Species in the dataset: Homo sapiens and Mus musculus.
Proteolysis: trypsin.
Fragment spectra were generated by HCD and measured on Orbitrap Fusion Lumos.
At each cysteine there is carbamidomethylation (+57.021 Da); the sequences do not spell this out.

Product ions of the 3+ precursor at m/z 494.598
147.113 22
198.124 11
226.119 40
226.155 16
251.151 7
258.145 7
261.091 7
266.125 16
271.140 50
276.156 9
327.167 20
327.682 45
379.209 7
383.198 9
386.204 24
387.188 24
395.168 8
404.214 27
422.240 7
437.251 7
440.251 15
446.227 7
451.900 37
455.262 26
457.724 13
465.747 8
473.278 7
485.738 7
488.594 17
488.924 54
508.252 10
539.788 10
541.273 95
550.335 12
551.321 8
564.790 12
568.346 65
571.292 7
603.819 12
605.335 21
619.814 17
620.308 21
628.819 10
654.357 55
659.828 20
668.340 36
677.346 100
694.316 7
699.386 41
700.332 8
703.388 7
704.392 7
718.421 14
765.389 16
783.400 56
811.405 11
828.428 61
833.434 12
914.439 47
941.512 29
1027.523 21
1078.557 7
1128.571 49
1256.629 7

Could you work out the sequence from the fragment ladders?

The precursor at m/z 494.598 with charge 3+ has a neutral mass of 1480.772 Da.

y fragments, read from the C-terminus, starting with one water and one proton (19.018):
y1 147.113: +128.095 = K
y2 276.156: +129.043 = E
y3 404.214: +128.058 = Q
y4 541.273: +137.059 = H
y5 654.357: +113.084 = L/I
y6 783.400: +129.043 = E
y7 914.439: +131.039 = M
y8 1027.523: +113.084 = L/I
y9 1128.571: +101.048 = T
y10 1256.629: +128.058 = Q
Gap from the last y ion to MH+: 225.15 = a gap that could be K + P

Series: b; read from: N-terminus; start: a proton (1.007):
b2 226.155: +225.148 = a gap that could be K + P
b4 455.262: +229.107 = a gap that could be Q + T
b5 568.346: +113.084 = L/I
b6 699.386: +131.040 = M
b7 828.428: +129.042 = E
b8 941.512: +113.084 = L/I

Reading, N- to C-terminus: [225.148]QTLMELHQEK (unresolved stretches are given as masses). Read L as L or I.

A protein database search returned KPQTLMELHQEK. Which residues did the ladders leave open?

225.148 Da is KP, whose residues add up to 225.148.
Its calculated mass is 1480.771 Da, and the precursor gives 1480.772.

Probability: 99%
Marked peaks:
  677.346 y11++
  541.273 y4
  568.346 b5
  828.428 b7
  783.400 y6
  654.357 y5
  488.924 prec-NH3+++
  271.140 y4++
  1128.571 y9
  914.439 y7
  327.682 y5++
  699.386 b6
  226.119 int PQ
  451.900 y11+++
  668.340 b11++
  941.512 b8
  404.214 y3
  455.262 b4
  386.204 y3-H2O
  387.188 y3-NH3
  147.113 y1
  1027.523 y8
  620.308 y10-NH3++
  327.167 int PQT
  659.828 b11-NH3++
  619.814 y10-H2O++
  488.594 prec-H2O+++
  266.125 int HQ
  226.155 b2
  765.389 y6-H2O
  440.251 int PQTL
  457.724 y7++
  550.335 b5-H2O
  564.790 y9++
  603.819 b10++
  811.405 b7-NH3
  198.124 int PQ-CO
  628.819 y10++
  539.788 b9++
  508.252 int ELHQ
  383.198 y6-H2O++
  276.156 y2
  700.332 int PQTLME
  395.168 int HQE
  551.321 b5-NH3
  437.251 b4-H2O
  258.145 y2-H2O
  251.151 int LH
  1256.629 y10
  379.209 int LHQ
  571.292 int PQTLM
  261.091 int ME